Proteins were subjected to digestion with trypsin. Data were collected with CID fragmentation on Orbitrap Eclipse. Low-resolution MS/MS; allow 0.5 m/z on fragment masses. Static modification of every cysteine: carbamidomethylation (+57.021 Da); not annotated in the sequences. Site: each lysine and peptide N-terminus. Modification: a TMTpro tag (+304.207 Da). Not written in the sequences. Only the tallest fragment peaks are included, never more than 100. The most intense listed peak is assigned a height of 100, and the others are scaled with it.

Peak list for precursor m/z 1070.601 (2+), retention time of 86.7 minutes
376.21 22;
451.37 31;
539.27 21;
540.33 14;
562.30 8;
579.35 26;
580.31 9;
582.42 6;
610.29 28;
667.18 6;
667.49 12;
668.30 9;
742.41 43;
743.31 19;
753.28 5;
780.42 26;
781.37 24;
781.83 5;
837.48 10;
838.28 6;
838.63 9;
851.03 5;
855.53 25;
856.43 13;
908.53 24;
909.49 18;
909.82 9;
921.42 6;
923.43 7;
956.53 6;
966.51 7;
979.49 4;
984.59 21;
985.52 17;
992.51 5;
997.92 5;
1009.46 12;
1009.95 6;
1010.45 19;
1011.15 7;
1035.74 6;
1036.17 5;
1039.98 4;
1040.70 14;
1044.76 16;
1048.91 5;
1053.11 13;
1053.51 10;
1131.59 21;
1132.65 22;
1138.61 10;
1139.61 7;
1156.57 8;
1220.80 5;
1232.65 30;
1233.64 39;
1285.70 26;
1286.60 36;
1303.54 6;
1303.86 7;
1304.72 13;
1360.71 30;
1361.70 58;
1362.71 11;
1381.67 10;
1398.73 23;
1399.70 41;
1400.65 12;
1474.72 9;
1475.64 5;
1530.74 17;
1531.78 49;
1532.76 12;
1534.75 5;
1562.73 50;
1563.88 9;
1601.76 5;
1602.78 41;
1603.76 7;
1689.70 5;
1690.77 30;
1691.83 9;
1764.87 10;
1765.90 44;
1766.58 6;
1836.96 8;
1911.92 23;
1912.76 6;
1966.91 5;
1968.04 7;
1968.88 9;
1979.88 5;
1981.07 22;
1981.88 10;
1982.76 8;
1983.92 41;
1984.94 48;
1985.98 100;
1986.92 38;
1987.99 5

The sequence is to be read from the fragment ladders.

Precursor (2+) at m/z 1070.601: neutral mass 2139.187 Da.

y ladder (C-terminus first), start = water + proton (19.018):
y1 451.37: +432.35 = K(+304.21)
y2 579.35: +127.98 = Q
y3 742.41: +163.06 = Y
y4 855.53: +113.12 = L/I
y5 984.59: +129.06 = E
y6 1131.59: +147.00 = F
y7 1232.65: +101.06 = T
y? 1360.71: +128.06 = a mass that would fit Q, or A + G
y? 1530.74: +170.03 = a mass that would fit A + V, or G + L/I
y? 1601.76: +71.02 = A
y? 1764.87: +163.11 = Y
Beyond the last y ion, up to the whole peptide (MH+): 375.32 = A with the terminal +304.21

b series | from N-terminus | start H+ (1.007):
b1 376.21: +375.20 = A with the terminal +304.21
b2 539.27: +163.06 = Y
b3 610.29: +71.02 = A
b4 667.49: +57.20 = G
b5 780.42: +112.93 = L/I
b6 837.48: +57.06 = G
b7 908.53: +71.05 = A
b8 1009.46: +100.93 = T
b9 1156.57: +147.11 = F
b11 1398.73: +242.16 = a mass that would fit E + L/I, or N + Q
(MH+ - H2O) less the final b ion: 723.45 = an unresolved gap

So the match is AYAGLGATFELYQK, and its mass works out to 2139.186 Da. Note that the steps do not separate L from I.

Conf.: almost certain
Fragment matches:
mz,ion
376.21,b1
451.37,y1
539.27,b2
562.30,y2-NH3
579.35,y2
580.31,y2 M+1
582.42,a3
610.29,b3
667.49,b4
742.41,y3
743.31,y3 M+1
780.42,b5
837.48,b6
838.28,b6 M+1
855.53,y4
856.43,y4 M+1
908.53,b7
909.49,b7 M+1
966.51,y5-H2O
984.59,y5
985.52,y5 M+1
992.51,b8-NH3
1009.46,b8
1131.59,y6
1138.61,b9-H2O
1156.57,b9
1232.65,y7
1285.70,b10 or y8-H2O
1360.71,y9
1398.73,b11
1530.74,y11
1601.76,y12
1764.87,y13